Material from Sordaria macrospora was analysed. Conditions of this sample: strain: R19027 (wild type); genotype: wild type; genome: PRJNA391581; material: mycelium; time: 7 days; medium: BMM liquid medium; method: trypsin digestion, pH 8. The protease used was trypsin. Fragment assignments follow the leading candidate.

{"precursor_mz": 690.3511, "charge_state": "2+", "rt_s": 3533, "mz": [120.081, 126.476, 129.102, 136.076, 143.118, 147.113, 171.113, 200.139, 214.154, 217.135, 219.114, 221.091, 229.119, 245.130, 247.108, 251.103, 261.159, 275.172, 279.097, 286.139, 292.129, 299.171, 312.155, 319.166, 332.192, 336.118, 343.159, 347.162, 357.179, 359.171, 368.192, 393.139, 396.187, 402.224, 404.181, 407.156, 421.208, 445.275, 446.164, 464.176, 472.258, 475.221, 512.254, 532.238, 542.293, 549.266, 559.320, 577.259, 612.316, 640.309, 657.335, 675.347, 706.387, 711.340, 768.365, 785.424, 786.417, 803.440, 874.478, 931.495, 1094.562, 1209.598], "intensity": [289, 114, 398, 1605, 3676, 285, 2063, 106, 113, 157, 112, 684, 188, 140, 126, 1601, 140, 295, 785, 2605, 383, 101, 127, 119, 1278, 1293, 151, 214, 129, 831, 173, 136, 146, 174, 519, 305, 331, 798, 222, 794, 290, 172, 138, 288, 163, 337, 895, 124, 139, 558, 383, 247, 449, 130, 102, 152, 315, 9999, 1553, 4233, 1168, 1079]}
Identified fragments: 147.113 (y1), 275.172 (y3), 332.192 (y4), 445.275 (y5), 559.320 (y6), 706.387 (y7), 803.440 (y8), 402.224 (y8++), 874.478 (y9), 931.495 (y10), 1094.562 (y11), 1209.598 (y12), 171.113 (b2), 286.139 (b3), 577.259 (b6), 129.102 (y1-H2O), 200.139 (y2-H2O), 542.293 (y6-NH3), 786.417 (y8-NH3), 143.118 (a2), 549.266 (a6), 217.135 (internal PF-CO), 221.091 (internal YG), 229.119 (internal ID), 245.130 (internal PF), 251.103 (internal DY-CO), 279.097 (internal DY), 292.129 (internal YGA), 299.171 (internal LGGA), 336.118 (internal DYG), 359.171 (internal PFN), 407.156 (internal DYGA), 472.258 (internal PFNL), 120.081 (immonium F), 136.076 (immonium Y)
Interpretation: GIDYGAPFNLGGAK
Reliability: confident
Modifications: none; Formula: C63H94N16O19; Error: -0.3 ppm; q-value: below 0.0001; Source protein: Uncharacterized protein (SMACR_07833, A0A8S8ZLC6); Position in protein: 1074-1087; Organism: Sordaria macrospora; Precursor neutral mass: 1378.688 Da; Residues whose order the peaks leave open: G1-I2, G12-A13